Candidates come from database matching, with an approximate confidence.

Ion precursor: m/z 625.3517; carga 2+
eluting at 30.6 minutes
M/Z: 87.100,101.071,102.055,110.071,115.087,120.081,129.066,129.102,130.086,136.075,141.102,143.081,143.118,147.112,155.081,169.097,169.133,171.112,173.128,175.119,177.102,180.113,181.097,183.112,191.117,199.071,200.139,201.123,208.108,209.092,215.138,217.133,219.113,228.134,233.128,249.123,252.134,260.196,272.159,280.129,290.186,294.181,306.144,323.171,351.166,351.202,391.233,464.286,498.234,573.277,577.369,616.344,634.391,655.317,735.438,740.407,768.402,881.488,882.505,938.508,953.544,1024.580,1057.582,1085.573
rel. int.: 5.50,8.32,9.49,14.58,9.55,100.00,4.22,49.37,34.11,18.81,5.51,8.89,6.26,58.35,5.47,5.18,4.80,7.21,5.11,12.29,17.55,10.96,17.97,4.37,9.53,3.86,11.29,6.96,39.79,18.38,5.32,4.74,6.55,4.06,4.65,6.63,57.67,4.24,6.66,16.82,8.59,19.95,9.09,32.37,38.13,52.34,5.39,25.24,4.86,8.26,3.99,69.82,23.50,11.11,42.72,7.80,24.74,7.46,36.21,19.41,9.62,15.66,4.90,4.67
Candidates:
1) QPAAFTGIIGFK (confident, 99%)
Formula: C60H92N14O15
Monoisotopic mass: 1248.6867 Da
Bond coverage: 10 of 11
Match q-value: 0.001
Source protein: Glutamyl-tRNA(Gln) amidotransferase subunit A (gatA, B5Y6V0)
Species: Coprothermobacter proteolyticus
Residues whose order the peaks leave open: Q1-P2
Fragment assignments: 101.071 -> a1, 115.087 -> int AA-CO, 120.081 -> immonium F, 129.102 -> y1-H2O, 130.086 -> y1-NH3, 141.102 -> int PA-CO, 143.081 -> int AA, 143.118 -> int GI-CO, 147.112 -> y1, 169.097 -> int PA, 171.112 -> int GI, 191.117 -> int AF-CO, 208.108 -> b2-H2O, 209.092 -> b2-NH3, 219.113 -> int AF, 249.123 -> int FT, 272.159 -> int TGI, 280.129 -> b3-NH3, 294.181 -> y2, 306.144 -> int FTG, 351.166 -> b4-NH3, 351.202 -> y3, 464.286 -> y4, 498.234 -> b5-NH3, 577.369 -> y5, 616.344 -> precursor-H2O++, 634.391 -> y6, 655.317 -> b7-H2O, 735.438 -> y7, 768.402 -> b8-H2O, 881.488 -> b9-H2O, 882.505 -> y8, 938.508 -> b10-H2O, 953.544 -> y9, 1024.580 -> y10, 1085.573 -> b11-H2O

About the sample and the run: Sample conditions: organism: SEM1b microbial consortium (Ruminiclostridium thermocellum, Coprothermobacter proteolyticus, Methanothermobacter thermautotrophicus and others); material: cells from culture; medium: spruce cellulose medium; time: 18 h. Digestion was done with trypsin. Acquisition: HCD on Q Exactive.